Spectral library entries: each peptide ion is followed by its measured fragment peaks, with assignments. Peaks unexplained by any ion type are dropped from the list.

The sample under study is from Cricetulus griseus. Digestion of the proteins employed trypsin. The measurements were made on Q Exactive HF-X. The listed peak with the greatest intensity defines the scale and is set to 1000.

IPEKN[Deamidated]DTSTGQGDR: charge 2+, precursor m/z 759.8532
(175.1194; 97) <y1+>
(183.1491; 80) <a2+>
(199.1075; 36) <internal PE-CO>
(211.1436; 88) <b2+>
(227.1036; 117) <internal PE>
(340.1885; 48) <b3+>
(355.1963; 89) <internal PEK>
(468.2781; 38) <b4+>
(470.2236; 40) <internal PEKN[Deamidated]>
(532.2500; 51) <y5+>
(585.2550; 56) <internal PEKN[Deamidated]D>
(590.2664; 233) <y11++>
(633.2919; 62) <y6+>
(654.7863; 36) <y12++>
(655.2846; 48) <y12++ 13C>
(694.3109; 85) <y13-H2O++>
(694.8039; 74) <y13-NH3++>
(703.3135; 1000) <y13++>
(720.3281; 106) <y7+>
(750.8528; 132) <p-H2O++>
(821.3769; 161) <y8+>
(936.4014; 127) <y9+>
(1051.4304; 301) <y10+>
(1179.5245; 106) <y11+>
(1308.5560; 135) <y12+>
(1344.5791; 34) <b13+>
(1405.6188; 44) <y13+>
Certainty: confident

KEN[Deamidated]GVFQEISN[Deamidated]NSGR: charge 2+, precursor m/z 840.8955
(120.0811; 93) <imm(F)>
(175.1195; 171) <y1+>
(240.1338; 252) <b2-H2O+>
(258.1084; 155) <internal QE>
(319.1718; 90) <y3+>
(355.1613; 107) <b3-H2O+>
(373.1721; 376) <b3+>
(433.2154; 403) <y4+>
(529.2620; 301) <b5+>
(548.2392; 108) <y5+>
(635.2725; 432) <y6+>
(676.3277; 153) <b6+>
(748.3590; 342) <y7+>
(804.3888; 84) <b7+>
(831.8870; 250) <p-H2O++>
(832.3853; 435) <p-NH3++>
(877.4022; 407) <y8+>
(933.4388; 104) <b8+>
(988.4363; 123) <y9-NH3+>
(1005.4594; 427) <y9+>
(1046.5105; 90) <b9+>
(1152.5288; 1000) <y10+>
(1248.5822; 119) <b11+>
(1251.5936; 86) <y11+>
(1308.6193; 438) <y12+>
(1423.6451; 429) <y13+>
(1552.6938; 230) <y14+>
Certainty: confident

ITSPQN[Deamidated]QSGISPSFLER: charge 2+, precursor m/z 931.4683
(175.1193; 223) <y1+>
(187.1441; 104) <a2+>
(197.1290; 113) <b2-H2O+>
(215.1394; 88) <b2+>
(226.1190; 283) <internal PQ>
(284.1606; 123) <b3-H2O+>
(304.1620; 90) <y2+>
(341.1455; 298) <internal PQN[Deamidated]>
(417.2467; 91) <y3+>
(428.1767; 113) <internal SPQN[Deamidated]>
(469.2042; 147) <internal PQN[Deamidated]Q>
(556.2374; 137) <internal PQN[Deamidated]QS>
(748.4024; 767) <y6+>
(771.8768; 111) <y14-H2O++>
(772.3764; 166) <y14-NH3++>
(780.8870; 968) <y14++>
(815.3992; 146) <y15-H2O++>
(824.4064; 201) <y15++>
(835.4327; 1000) <y7+>
(948.5167; 166) <y8+>
(1005.5381; 590) <y9+>
(1092.5695; 711) <y10+>
(1203.6060; 102) <y11-NH3+>
(1220.6262; 296) <y11+>
(1335.6566; 515) <y12+>
(1463.7146; 110) <y13+>
(1560.7693; 173) <y14+>
Certainty: confident